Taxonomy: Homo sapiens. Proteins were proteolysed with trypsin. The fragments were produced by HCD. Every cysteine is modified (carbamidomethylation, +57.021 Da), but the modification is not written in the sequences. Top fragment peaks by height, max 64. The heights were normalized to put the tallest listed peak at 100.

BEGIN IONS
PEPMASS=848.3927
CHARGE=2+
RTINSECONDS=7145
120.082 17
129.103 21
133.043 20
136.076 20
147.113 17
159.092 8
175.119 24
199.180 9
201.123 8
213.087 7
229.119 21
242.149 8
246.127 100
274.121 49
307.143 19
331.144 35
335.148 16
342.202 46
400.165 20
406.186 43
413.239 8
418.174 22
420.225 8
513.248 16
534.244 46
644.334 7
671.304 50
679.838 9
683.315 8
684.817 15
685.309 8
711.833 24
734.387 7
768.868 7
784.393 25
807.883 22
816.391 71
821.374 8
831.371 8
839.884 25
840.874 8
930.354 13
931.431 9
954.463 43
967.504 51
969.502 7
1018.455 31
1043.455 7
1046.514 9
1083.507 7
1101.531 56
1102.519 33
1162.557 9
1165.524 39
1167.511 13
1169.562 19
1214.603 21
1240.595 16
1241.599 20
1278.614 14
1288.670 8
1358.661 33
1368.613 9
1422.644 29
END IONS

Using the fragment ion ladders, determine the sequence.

In neutral form, the 2+ precursor at m/z 848.3927 has a mass of 1694.771 Da.

Reading the y ions from the C-terminus, with water plus a proton (19.018) as the start:
y1 175.119: +156.101 = R
y2 335.148: +160.029 = C(+57.02)
y3 406.186: +71.038 = A
y4 534.244: +128.058 = Q
y5 671.304: +137.060 = H
y6 784.393: +113.089 = L/I
y7 931.431: +147.038 = M(+15.99)
y8 1018.455: +87.024 = S
y9 1165.524: +147.069 = F
y10 1278.614: +113.090 = L/I
From the last y ion up to MH+: 417.16 = a gap of unknown composition

b series read N-terminus first; origin at a proton (1.007):
b2 274.121: +273.114 = a mass that would fit C(+57.02) + L/I, or S + W
b3 331.144: +57.023 = G
b4 418.174: +87.030 = S

The steps fix {273.114}GSLFSM[Oxidation]LHQACR, where a mass stands for residues that they leave open. Read L as L or I.

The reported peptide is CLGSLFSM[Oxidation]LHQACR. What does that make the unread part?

- C[Carbamidomethyl]L: calculated 273.115, observed 273.114
Total: 1694.769 Da calculated, 1694.771 Da from the precursor.

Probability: 0.99
What each peak is: 175.119 (y1 +R); 335.148 (y2 +C); 406.186 (y3 +A); 534.244 (y4 +Q); 671.304 (y5 +H); 784.393 (y6 +L); 931.431 (y7 +M[Oxidation]); 1018.455 (y8 +S); 1165.524 (y9 +F); 1278.614 (y10 +L); 683.315 (y11(2+) +S); 1422.644 (y12 +G); 711.833 (y12(2+)); 274.121 (b2 +CL); 331.144 (b3 +G); 418.174 (b4 +S); 954.463 (y8-64); 1101.531 (y9-64); 1214.603 (y10-64); 1358.661 (y12-64); 679.838 (y12-64(2+)); 400.165 (b4-18); 513.248 (b5-18); 133.043 (a1); 246.127 (a2); 816.391 (precursor-64(2+)); 839.884 (precursor-17(2+)); 201.123 (internal SL); 120.082 (imm. F)
Probable second peptide in the scan: IDLLASDPHEALICK [z=2] - 147.113 (y1); 229.119 (b2); 307.143 (y2); 342.202 (b3); 420.225 (y3); 967.504 (y8); 1169.562 (y10); 1240.595 (y11)